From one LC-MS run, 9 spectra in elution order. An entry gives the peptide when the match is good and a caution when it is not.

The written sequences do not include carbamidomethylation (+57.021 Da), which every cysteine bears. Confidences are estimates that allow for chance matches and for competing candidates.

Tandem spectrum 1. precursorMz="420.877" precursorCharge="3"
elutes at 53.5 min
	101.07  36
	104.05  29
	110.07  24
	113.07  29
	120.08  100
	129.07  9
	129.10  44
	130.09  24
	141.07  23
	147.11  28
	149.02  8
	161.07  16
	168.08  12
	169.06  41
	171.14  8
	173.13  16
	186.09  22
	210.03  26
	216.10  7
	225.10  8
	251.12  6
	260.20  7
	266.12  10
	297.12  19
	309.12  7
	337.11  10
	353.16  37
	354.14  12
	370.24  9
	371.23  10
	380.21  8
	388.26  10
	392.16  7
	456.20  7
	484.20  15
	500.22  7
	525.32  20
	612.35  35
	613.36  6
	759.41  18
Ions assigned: a1 = 101.07, Imm-M = 104.05, Imm-H = 110.07, Imm-F = 120.08, y1-18 = 129.10, y1-17 = 130.09, y1 = 147.11, b2-18 = 168.08, b2-17 = 169.06, b2 = 186.09, int. SH = 225.10, y2 = 260.20, int. HQ = 266.12, b3-17 = 297.12, b4-18 = 353.16, b4-17 = 354.14, y3-18 = 370.24, y3-17 = 371.23, y6^2 = 380.21, y3 = 388.26, b5-18 = 484.20, y4 = 525.32, y5 = 612.35, y6 = 759.41
Peptide matches:
1. QGQGMFSHQLK (confident)
Chemical formula: C54H85N17O16S
Calculated monoisotopic mass: 1259.6081 Da
Cleavages seen: 7 of 10
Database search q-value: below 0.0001
Order not fixed by the main ion series: Q1-G2, Q3-M5

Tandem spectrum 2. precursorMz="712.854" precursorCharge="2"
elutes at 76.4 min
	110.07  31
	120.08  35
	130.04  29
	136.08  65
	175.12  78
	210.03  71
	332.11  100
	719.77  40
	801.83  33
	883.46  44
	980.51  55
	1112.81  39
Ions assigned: y1 = 175.12, b3 = 332.11, y8 = 883.46, y9 = 980.51
Peptide matches:
1. SEDLPPPSLNAER (fairly confident)
Chemical formula: C60H97N17O23
Calculated monoisotopic mass: 1423.6943 Da
Cleavages seen: 4 of 12
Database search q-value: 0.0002
Order not fixed by the main ion series: S1-D3, P6-E12

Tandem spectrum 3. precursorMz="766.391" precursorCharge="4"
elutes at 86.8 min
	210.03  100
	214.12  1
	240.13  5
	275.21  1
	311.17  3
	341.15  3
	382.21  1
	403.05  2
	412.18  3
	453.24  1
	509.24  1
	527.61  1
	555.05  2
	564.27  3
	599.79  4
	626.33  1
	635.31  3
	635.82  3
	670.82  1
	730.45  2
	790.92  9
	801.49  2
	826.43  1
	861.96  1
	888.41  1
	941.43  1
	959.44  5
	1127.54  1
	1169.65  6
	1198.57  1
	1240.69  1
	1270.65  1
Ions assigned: int. AAA = 214.12, int. APA = 240.13, y2 = 275.21, int. APAA = 311.17, int. PAGD = 341.15, int. PAAAA = 382.21, int. PAGDA = 412.18, int. PAAAAA = 453.24, b8-18 = 509.24, y16^3 = 527.61, b9 = 626.33, y6 = 730.45, y16^2 = 790.92, y7 = 801.49, y17^2 = 826.43, y18^2 = 861.96, b11 = 888.41, b12-18 = 941.43, b12 = 959.44, b14 = 1127.54, y11 = 1169.65, b15 = 1198.57, y12 = 1240.69
Peptide matches:
1. GLGGGGGAVMMAPAAAAAAPAGDAPAAEAPKTEKK (fairly confident)
Chemical formula: C130H216N38O43S2
Calculated monoisotopic mass: 3061.5325 Da
Cleavages seen: 13 of 34
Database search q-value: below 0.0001
Order not fixed by the main ion series: G1-V9, P13-A14, P20-D23, P25-E28, P30-E33

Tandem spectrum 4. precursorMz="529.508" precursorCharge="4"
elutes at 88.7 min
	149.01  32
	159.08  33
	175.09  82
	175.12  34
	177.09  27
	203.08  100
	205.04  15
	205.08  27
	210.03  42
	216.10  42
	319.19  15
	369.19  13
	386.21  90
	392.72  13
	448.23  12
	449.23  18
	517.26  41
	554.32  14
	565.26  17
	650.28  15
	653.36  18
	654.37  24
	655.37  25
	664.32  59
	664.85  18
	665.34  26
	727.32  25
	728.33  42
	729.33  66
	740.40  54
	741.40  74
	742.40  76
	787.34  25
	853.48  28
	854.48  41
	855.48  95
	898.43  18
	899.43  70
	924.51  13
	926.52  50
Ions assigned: y1 = 175.12, y3-17 = 369.19, y3 = 386.21, y4 = 517.26, b6 = 650.28, y5 = 664.32, y12^2 = 664.85, b7 = 787.34
Peptide matches:
1. KGMMAMHPPGKDGIFMPNR (fairly confident)
Chemical formula: C91H147N27O23S4
Calculated monoisotopic mass: 2114.0046 Da
Cleavages seen: 6 of 18
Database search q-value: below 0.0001
Order not fixed by the main ion series: K1-M6, P8-I14, P17-N18
Probably co-isolated: MALSTYTLR, charge 2, m/z 528.28; its peaks: b2 = 203.08, y5 = 653.36, y6 = 740.40, y7 = 853.48, y8 = 924.51

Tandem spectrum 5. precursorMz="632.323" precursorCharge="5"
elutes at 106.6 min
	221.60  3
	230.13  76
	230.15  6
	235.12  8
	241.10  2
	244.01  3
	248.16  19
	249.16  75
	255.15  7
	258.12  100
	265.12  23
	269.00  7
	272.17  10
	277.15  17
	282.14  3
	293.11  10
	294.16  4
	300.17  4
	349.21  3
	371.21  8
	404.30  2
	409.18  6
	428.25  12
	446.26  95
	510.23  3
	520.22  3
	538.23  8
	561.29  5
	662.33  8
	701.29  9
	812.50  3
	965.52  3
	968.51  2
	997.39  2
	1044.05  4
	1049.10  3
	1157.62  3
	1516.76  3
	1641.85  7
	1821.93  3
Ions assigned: a2 = 230.13, y2-18 = 230.15, int. HP = 235.12, y2 = 248.16, int. LY-28 = 249.16, b2 = 258.12, int. YE-28 = 265.12, int. WL-28 = 272.17, int. LY = 277.15, int. YE = 293.11, int. GVH = 294.16, int. WL = 300.17, y3 = 349.21, b3 = 371.21, int. DGVH = 409.18, y4-18 = 428.25, y4 = 446.26, y5 = 561.29, y6 = 662.33, y18^2 = 1044.05, y10 = 1157.62
Peptide matches:
1. AWLYEDGVHPHAEKNPRPLVWTDPTTK (fairly confident)
Chemical formula: C145H213N39O41
Calculated monoisotopic mass: 3156.5781 Da
Cleavages seen: 9 of 26
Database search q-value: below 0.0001
Order not fixed by the main ion series: A1-W2, Y4-H9, P10-R17, P18-W21, T26-K27

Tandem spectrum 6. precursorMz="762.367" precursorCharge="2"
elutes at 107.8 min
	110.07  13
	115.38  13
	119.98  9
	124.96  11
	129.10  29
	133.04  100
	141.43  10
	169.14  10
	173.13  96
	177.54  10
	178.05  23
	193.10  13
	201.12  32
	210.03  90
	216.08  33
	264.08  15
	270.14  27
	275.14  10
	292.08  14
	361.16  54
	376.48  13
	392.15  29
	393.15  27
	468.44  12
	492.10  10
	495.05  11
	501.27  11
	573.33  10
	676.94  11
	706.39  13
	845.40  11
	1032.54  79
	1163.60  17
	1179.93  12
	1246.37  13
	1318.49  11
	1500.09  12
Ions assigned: y1-18 = 129.10, Imm-C(cam) = 133.04, a2 = 173.13, b2 = 201.12, b3 = 361.16, y10 = 1032.54, y11 = 1163.60
Peptide matches:
1. TVCMPVELTMAGSK (tentative)

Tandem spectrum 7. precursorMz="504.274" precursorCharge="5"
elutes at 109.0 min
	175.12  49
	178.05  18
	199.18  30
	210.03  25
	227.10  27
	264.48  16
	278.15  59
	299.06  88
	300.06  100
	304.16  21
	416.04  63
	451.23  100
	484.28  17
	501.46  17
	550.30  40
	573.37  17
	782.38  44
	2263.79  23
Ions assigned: y1 = 175.12, y2 = 304.16, y3 = 451.23, b5 = 550.30
Peptide matches:
1. NVHKAHLPTRPLPDYEVVFER (tentative)

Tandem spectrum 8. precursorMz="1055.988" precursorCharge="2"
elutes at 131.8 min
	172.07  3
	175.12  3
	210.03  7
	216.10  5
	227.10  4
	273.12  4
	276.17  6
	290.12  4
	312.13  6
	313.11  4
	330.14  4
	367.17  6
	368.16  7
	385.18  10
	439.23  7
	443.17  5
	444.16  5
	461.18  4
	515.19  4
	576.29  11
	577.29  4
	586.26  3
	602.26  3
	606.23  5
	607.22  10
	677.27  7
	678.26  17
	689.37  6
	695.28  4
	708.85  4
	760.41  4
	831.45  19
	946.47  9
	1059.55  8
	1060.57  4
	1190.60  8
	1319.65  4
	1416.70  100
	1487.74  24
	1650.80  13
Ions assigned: b2 = 172.07, y1 = 175.12, int. NT = 216.10, int. PE = 227.10, b3 = 273.12, y2 = 276.17, int. TGM = 290.12, b4-18 = 312.13, b4-17 = 313.11, b4 = 330.14, y3 = 439.23, b5-18 = 443.17, b5-17 = 444.16, b5 = 461.18, y4 = 576.29, int. PEMLD = 586.26, b6-18 = 606.23, b6-17 = 607.22, b7-18 = 677.27, b7-17 = 678.26, y5 = 689.37, b7 = 695.28, y12^2 = 708.85, y6 = 760.41, y7 = 831.45, y8 = 946.47, y9 = 1059.55, y10 = 1190.60, y11 = 1319.65, y12 = 1416.70, y13 = 1487.74, y14 = 1650.80
Peptide matches:
1. GNTGMYAPEMLDAALHYTR (confident)
Chemical formula: C91H139N25O29S2
Calculated monoisotopic mass: 2109.9612 Da
Cleavages seen: 17 of 18
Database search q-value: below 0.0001
Order not fixed by the main ion series: G1-N2

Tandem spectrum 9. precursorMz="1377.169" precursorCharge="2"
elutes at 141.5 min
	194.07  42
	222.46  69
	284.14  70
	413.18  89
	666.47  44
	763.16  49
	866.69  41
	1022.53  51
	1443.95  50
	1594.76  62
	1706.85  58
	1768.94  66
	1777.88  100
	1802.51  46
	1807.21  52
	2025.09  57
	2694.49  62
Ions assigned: int. PWE = 413.18, y8 = 1022.53, y14 = 1706.85, y15 = 1777.88
Peptide matches:
1. YTPWEWIAIQEADQPIIYETMR (tentative)

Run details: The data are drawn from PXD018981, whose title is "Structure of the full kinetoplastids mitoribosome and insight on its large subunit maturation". The study covers Leishmania tarentolae and Trypanosoma cruzi cruzi. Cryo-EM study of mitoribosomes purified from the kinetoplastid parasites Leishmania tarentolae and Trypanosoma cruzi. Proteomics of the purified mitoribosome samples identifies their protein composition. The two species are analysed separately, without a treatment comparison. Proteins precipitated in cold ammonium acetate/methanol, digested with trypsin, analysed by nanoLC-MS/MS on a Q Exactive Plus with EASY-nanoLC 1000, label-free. For digestion, trypsin was used.